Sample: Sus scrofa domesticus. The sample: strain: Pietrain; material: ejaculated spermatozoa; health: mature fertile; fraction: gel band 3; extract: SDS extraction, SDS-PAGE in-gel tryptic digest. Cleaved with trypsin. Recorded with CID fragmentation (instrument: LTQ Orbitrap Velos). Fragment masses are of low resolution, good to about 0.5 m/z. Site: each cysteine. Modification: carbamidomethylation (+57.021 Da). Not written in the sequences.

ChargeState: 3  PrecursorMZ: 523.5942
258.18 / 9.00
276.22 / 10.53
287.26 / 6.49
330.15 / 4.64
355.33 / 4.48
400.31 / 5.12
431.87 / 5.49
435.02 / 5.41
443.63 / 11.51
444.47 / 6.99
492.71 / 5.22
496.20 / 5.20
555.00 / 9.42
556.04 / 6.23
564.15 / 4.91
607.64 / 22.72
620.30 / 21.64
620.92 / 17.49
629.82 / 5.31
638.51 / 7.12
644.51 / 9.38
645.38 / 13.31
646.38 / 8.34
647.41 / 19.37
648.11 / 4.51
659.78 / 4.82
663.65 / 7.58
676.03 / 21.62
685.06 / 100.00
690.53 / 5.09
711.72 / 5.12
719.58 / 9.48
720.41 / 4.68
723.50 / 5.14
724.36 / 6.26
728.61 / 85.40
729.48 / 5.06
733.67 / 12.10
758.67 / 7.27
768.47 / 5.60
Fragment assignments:
258.18	y2-H2O
276.22	y2
330.15	b3
555.00	y9-H2O 2+
620.30	y10 2+
647.41	b11 2+
676.03	y11-H2O 2+
685.06	y11 2+
690.53	y5
719.58	y12-H2O 2+
724.36	b7-H2O
728.61	y12 2+
Candidates, best first: {"LSELQGNHWLDEK": "99%"}
Formula: C69H105N19O23
Calculated mass: 1567.7631 Da
Mass error: -1.5 ppm
Cleavages seen: 5 of 12
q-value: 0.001
Order not shown by the fragments: L4-H8, W9-D11, E12-K13